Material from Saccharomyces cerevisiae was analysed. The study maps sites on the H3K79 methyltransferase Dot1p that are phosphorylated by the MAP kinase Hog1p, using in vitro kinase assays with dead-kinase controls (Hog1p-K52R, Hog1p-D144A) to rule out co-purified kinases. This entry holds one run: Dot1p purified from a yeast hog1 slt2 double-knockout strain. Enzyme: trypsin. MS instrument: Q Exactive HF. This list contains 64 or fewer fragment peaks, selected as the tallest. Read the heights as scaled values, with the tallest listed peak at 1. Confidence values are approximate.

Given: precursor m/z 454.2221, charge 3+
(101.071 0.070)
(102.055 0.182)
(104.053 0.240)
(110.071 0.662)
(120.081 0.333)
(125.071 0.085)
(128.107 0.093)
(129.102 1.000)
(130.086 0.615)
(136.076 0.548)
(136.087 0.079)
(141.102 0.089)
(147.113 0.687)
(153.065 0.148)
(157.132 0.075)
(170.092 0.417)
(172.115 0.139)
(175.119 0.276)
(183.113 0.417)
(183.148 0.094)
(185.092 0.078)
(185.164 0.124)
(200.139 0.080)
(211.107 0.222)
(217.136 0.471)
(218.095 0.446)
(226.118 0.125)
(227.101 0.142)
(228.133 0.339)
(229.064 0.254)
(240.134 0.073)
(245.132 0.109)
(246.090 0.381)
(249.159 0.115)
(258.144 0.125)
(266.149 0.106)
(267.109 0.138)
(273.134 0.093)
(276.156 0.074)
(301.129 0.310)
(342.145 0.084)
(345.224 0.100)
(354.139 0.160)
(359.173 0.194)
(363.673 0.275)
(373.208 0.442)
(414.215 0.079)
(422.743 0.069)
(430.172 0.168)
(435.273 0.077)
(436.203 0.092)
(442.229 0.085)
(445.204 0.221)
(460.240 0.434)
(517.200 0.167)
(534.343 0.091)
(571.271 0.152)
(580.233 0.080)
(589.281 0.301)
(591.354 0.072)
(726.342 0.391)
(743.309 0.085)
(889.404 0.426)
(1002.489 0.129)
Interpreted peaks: y(1)-H2O (129.102), y(1) (147.113), immonium H (110.071), y(1)-NH3 (130.086), immonium Y (136.076), internal-MI-CO (217.136), internal-NM-CO (218.095), y(3) (373.208), y(4) (460.240), y(7) (889.404), y(6) (726.342), internal-NM (246.090), b(2) (228.133), internal-YH (301.129), y(5) (589.281), y(6)++ (363.673), immonium M (104.053), b(2)-NH3 (211.107), y(7)++ (445.204), b(3) (359.173), immonium E (102.055), internal-YHE (430.172), internal-YHES (517.200), internal-HES (354.139), y(5)-H2O (571.271), internal-PE (227.101), internal-HE (267.109), y(8) (1002.489), y(2)-H2O (258.144), internal-MI (245.132), internal-YH-CO (273.134), y(7)-H2O++ (436.203), y(4)-H2O (442.229), b(3)-NH3 (342.145), a(2) (200.139), internal-IYH (414.215), internal-SP (185.092), y(2) (276.156)
Putative peptide: LNMIYHESPEK
Confidence in the match: 99%
Lower-ranked matches: none close
Mods: none; Elemental formula: C60H93N15O19S; Calculated mass: 1359.6493 Da; Error: -3.5 ppm; Backbone bonds with an ion: 9 of 10; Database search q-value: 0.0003; Source protein: Serine/threonine-protein kinase PTK2/STK2 (PTK2, P47116); Location: 287-297; Species: Saccharomyces cerevisiae